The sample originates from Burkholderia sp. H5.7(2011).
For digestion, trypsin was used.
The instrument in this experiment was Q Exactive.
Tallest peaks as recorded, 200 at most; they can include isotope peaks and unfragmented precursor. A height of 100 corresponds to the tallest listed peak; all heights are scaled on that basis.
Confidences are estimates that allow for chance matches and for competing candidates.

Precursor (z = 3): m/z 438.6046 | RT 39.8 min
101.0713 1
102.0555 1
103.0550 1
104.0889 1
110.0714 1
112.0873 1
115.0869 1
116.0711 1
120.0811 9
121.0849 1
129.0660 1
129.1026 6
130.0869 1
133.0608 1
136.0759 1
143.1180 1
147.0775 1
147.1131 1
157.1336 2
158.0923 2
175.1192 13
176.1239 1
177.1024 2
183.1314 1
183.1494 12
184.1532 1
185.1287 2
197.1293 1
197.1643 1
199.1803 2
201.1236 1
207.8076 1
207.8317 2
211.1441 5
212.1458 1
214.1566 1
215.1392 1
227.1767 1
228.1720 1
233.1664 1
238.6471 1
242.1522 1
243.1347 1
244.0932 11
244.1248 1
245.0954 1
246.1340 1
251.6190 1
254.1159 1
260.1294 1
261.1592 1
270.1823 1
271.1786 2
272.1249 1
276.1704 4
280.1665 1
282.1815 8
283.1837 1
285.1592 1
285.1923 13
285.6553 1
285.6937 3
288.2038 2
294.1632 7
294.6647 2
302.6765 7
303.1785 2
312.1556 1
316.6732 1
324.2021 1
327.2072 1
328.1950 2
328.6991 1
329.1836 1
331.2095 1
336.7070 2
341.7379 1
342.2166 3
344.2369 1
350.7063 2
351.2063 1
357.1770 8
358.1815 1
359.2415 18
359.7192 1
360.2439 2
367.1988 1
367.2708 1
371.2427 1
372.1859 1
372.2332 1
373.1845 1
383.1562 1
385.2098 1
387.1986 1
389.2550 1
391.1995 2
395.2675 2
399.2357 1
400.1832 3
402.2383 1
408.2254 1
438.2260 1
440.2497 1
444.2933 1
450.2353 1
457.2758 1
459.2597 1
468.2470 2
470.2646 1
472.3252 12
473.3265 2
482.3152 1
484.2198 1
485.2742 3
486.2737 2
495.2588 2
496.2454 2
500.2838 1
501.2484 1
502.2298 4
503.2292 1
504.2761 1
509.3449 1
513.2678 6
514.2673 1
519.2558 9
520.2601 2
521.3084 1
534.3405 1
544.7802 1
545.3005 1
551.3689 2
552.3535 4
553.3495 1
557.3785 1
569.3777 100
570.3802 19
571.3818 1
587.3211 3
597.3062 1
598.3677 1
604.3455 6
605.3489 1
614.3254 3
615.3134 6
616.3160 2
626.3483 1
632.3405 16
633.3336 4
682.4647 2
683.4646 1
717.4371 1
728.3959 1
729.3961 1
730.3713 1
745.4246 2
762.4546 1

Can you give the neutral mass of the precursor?
Neutral mass: 1312.792 Da; formula: (m/z − 1.00728) × 3.

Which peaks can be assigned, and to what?
101.0713 → imm(Q)
112.0873 → imm(R-17)
120.0811 → imm(F)
121.0849 → imm(F)+i
157.1336 → internal IA-28
158.0923 → y1-17
175.1192 → y1
176.1239 → y1+i
183.1494 → internal LP-28
184.1532 → internal LP-28+i
185.1287 → internal IA
199.1803 → internal IL-28
211.1441 → internal LP
212.1458 → internal LP+i
214.1566 → internal QI-28
227.1767 → internal IL
242.1522 → internal QI
244.0932 → internal DQ
245.0954 → internal DQ+i
251.6190 → b4-17^2
260.1294 → b4^2
271.1786 → y2-17
276.1704 → b2
282.1815 → internal PIA
283.1837 → internal PIA+i
285.1923 → y5^2
285.6937 → y5^2+i
288.2038 → y2
316.6732 → b5^2
341.7379 → y6^2
342.2166 → y3-17
357.1770 → internal DQI
358.1815 → internal DQI+i
359.2415 → y3
360.2439 → y3+i
372.1859 → internal KDQ
373.1845 → b3-18
391.1995 → b3
395.2675 → internal LPIA
470.2646 → internal DQIL
472.3252 → y4
473.3265 → y4+i
485.2742 → internal KDQI
486.2737 → internal KDQI+i
501.2484 → b4-18
502.2298 → b4-17
503.2292 → b4-17+i
519.2558 → b4
520.2601 → b4+i
552.3535 → y5-17
569.3777 → y5
570.3802 → y5+i
571.3818 → y5+2i
604.3455 → a5
605.3489 → a5+i
614.3254 → b5-18
615.3134 → b5-17
616.3160 → b5-17+i
632.3405 → b5
682.4647 → y6
683.4646 → y6+i
728.3959 → b6-17
745.4246 → b6

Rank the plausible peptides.
FKDQILPIAIR (99%)

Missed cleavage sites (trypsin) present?
The enzyme failed to cut after K2, giving a count of 1.